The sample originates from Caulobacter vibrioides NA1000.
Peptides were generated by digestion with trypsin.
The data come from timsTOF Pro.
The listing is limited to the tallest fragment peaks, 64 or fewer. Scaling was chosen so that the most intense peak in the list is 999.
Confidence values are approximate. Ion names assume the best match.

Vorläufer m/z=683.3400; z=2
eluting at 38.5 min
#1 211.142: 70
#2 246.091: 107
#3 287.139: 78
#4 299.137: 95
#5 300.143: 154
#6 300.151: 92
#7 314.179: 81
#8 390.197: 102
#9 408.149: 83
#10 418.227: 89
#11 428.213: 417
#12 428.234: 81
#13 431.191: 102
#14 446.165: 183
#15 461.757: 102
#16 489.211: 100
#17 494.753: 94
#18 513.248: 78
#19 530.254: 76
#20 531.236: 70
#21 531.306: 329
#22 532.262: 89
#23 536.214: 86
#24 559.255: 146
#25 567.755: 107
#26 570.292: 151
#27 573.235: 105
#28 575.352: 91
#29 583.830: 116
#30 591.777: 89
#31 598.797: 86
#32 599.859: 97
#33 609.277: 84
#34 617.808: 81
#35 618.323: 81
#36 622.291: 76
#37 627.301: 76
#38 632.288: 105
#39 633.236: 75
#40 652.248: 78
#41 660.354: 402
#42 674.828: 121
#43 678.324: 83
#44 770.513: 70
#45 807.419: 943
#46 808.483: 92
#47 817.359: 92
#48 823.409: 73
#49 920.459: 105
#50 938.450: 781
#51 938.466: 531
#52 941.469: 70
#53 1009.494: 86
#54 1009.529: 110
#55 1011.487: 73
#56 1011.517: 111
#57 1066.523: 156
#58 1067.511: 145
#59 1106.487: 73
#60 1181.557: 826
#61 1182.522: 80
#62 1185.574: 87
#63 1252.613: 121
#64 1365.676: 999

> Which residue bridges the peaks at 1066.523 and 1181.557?
Subtraction gives 115.034, which matches the residue mass of aspartate (D) (115.027).

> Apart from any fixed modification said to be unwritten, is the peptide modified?
No, there is none to report.

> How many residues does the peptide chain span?
Residues: 13.

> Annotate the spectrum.
- 418.227: y4
- 531.306: y5 +I
- 660.354: y6 +E
- 807.419: y7 +F
- 938.466: y8 +M
- 1009.494: y9 +A
- 1066.523: y10 +G
- 1181.557: y11 +D
- 300.151: b3 +LAD
- 428.213: b5 +GA
- 559.255: b6 +M
- 920.459: y8-H2O
- 817.359: b8-H2O
- 674.828: parent-NH3 2+
- 1365.676: parent

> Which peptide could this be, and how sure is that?
LADGAMFEIEAAK
Chance of being right: 99%
Next best: none